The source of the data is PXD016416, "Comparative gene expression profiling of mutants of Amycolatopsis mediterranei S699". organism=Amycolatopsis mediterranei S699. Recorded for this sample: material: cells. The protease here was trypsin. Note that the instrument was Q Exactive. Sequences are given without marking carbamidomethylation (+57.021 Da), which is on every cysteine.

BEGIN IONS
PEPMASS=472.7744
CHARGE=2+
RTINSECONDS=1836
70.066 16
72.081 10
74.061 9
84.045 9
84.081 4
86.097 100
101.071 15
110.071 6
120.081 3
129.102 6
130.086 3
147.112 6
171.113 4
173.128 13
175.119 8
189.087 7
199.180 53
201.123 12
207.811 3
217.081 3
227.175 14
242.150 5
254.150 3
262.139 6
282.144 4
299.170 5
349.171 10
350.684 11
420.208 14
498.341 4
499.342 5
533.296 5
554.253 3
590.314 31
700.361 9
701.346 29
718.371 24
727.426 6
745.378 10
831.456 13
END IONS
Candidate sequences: {"ILQGIASDK": "secure, 99%"}
Modifications: none; Elemental formula: C41H73N11O14; Calculated mass: 943.5338 Da; Mass error: +0.4 ppm; Share of listed intensity explained: 75%; Backbone bonds with an ion: 8 of 8; Protein match: Nucleotide-binding protein RAM_02965 (RAM_02965, A0A9R0NR51); Location: 98-106; Residues whose order the peaks leave open: none
What each peak is: imm(L/I) 86.097, a(2) 199.180, y(6) 590.314, y(7)-17 701.346, y(7) 718.371, imm(Q) 101.071, y(4) 420.208, b(2) 227.175, y(8) 831.456, y(7)-18(2+) 350.684, y(3) 349.171, imm(Q-17) 84.045, y(7)-18 700.361, y(1)-18 129.102, y(1) 147.112, y(2) 262.139, LQG internal 299.170, LQ internal 242.150, y(5) 533.296, GI internal 171.113, imm(K-17) 84.081, y(1)-17 130.086